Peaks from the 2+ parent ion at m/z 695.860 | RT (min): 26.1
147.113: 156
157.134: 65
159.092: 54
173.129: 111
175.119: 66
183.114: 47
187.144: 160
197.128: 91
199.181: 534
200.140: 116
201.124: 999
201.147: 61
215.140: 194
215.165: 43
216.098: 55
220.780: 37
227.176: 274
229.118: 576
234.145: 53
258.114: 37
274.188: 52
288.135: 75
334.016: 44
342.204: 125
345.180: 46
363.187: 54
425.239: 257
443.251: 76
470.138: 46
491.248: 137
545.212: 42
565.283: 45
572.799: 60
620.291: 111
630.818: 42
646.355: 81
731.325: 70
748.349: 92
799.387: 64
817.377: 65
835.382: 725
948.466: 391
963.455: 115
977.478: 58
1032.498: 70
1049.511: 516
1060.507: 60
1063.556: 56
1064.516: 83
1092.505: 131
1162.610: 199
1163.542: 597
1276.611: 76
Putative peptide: DILTLSQEQESK (confidence 99%)
PTMs: none; Explained intensity: 73%; Cleavages seen: 10 of 11; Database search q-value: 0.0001
Labelled peaks: 147.11 [y1]; 187.14 [internal LT-CO]; 197.13 [internal LT-H2O]; 199.18 [internal IL-CO]; 201.12 [a2]; 215.14 [internal LT]; 216.10 [internal SQ]; 227.18 [internal IL]; 229.12 [b2]; 234.15 [y2]; 342.20 [b3]; 345.18 [y3-H2O]; 363.19 [y3]; 425.24 [b4-H2O]; 443.25 [b4]; 491.25 [y4]; 572.80 [y10-H2O(2+)]; 620.29 [y5]; 731.33 [y6-NH3]; 748.35 [y6]; 817.38 [y7-H2O]; 835.38 [y7]; 948.47 [y8]; 1032.50 [y9-NH3]; 1049.51 [y9]; 1162.61 [y10]

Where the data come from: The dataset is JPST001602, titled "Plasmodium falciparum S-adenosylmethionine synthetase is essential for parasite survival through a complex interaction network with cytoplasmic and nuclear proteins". Conditions of this sample: organism: Plasmodium falciparum; strain: NF54; extract: streptavidin pull-down of biotinylated proteins; method: nanoLC-MS/MS Orbitrap Exploris 480 DDA positive mode. Protease: trypsin. The fragments were produced by HCD.